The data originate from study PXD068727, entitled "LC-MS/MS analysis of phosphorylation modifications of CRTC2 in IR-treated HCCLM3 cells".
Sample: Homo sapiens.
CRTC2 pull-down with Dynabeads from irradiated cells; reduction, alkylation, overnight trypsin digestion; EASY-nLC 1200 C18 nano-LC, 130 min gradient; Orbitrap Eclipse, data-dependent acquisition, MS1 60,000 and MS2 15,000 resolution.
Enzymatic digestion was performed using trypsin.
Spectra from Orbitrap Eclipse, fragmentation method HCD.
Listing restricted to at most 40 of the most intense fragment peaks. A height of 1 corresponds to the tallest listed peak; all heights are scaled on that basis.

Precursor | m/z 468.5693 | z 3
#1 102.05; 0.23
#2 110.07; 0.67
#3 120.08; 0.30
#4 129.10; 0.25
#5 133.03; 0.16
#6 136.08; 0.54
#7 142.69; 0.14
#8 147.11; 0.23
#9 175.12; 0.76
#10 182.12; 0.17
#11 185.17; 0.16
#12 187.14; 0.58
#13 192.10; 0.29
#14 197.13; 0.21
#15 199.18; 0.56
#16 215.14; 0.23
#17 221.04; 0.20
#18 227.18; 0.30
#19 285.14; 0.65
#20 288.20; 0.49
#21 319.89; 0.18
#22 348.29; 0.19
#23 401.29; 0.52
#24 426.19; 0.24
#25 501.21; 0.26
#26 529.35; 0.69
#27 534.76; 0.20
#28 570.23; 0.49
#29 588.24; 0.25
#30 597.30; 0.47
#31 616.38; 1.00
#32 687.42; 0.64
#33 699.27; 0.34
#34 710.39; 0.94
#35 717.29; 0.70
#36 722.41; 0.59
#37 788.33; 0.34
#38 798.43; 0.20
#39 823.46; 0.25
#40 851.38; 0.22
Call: HFSESEASQILR
ID confidence: high, 99%
Modifications: none | Chemical formula: C60H94N18O21 | Calculated monoisotopic mass: 1402.6841 Da | Explained intensity: 58% | Backbone bonds with an ion: 9 of 11 | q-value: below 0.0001 | Precursor neutral mass: 1402.686 Da | Residues the ladder does not order: H1-F2, S3-E4
Annotated peaks: 175.12 y1, 288.20 y2, 401.29 y3, 529.35 y4, 616.38 y5, 687.42 y6, 285.14 b2, 501.21 b4, 588.24 b5, 717.29 b6, 788.33 b7, 570.23 b5-H2O, 699.27 b6-H2O, 199.18 int IL-CO, 227.18 int IL, 102.05 immonium E, 110.07 immonium H, 120.08 immonium F